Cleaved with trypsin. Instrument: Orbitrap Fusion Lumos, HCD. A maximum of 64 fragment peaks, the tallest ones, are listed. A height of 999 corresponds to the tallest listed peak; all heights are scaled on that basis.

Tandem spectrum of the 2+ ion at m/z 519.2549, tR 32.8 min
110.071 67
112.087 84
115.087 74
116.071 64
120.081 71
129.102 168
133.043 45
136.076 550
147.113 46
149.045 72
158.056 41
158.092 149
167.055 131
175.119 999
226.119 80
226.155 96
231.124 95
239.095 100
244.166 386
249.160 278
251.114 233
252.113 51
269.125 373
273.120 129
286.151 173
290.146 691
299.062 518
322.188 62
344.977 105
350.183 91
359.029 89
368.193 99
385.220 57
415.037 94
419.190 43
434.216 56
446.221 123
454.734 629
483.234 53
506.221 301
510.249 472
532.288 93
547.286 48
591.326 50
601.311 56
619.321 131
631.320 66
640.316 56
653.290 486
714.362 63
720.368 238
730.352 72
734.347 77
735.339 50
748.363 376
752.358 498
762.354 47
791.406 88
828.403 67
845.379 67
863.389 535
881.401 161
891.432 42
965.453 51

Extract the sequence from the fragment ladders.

The precursor's neutral mass is 1036.495 Da, given m/z 519.2549 and charge 2+.

y ions in order from the C-terminus, measured from water plus a proton (19.018):
y1 175.119: +156.101 = R
y2 290.146: +115.027 = D
y3 419.190: +129.044 = E
y4 506.221: +87.031 = S
y5 653.290: +147.069 = F
y6 752.358: +99.068 = V
Last y ion to whole peptide (MH+): 285.14 = maybe E + R, or V + W; order not shown

From the N-terminus, the b series, with one proton (1.007) as its origin:
b2 286.151: +285.144 = maybe E + R, or V + W; order not shown
b3 385.220: +99.069 = V
b4 532.288: +147.068 = F
b5 619.321: +87.033 = S
b6 748.363: +129.042 = E
b7 863.389: +115.026 = D
Gap between the last b ion and the whole peptide (MH+, less water): 156.10 = R

Result: {285.144}VFSEDR, incomplete where a mass is shown.

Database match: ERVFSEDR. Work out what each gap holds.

285.144: ER, 285.144 by calculation
The whole peptide comes to 1036.494 Da, against 1036.495 measured.

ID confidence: confident
Peak identities: 175.119 (y1), 290.146 (y2), 419.190 (y3), 506.221 (y4), 653.290 (y5), 752.358 (y6), 454.734 (y7++), 286.151 (b2), 385.220 (b3), 532.288 (b4), 619.321 (b5), 748.363 (b6), 863.389 (b7), 158.092 (y1-NH3), 273.120 (y2-NH3), 734.347 (y6-H2O), 735.339 (y6-NH3), 891.432 (y7-NH3), 446.221 (y7-NH3++), 269.125 (b2-NH3), 368.193 (b3-NH3), 601.311 (b5-H2O), 730.352 (b6-H2O), 845.379 (b7-H2O), 591.326 (a5), 720.368 (a6), 510.249 (prec-H2O++), 112.087 (immonium R-NH3), 120.081 (immonium F)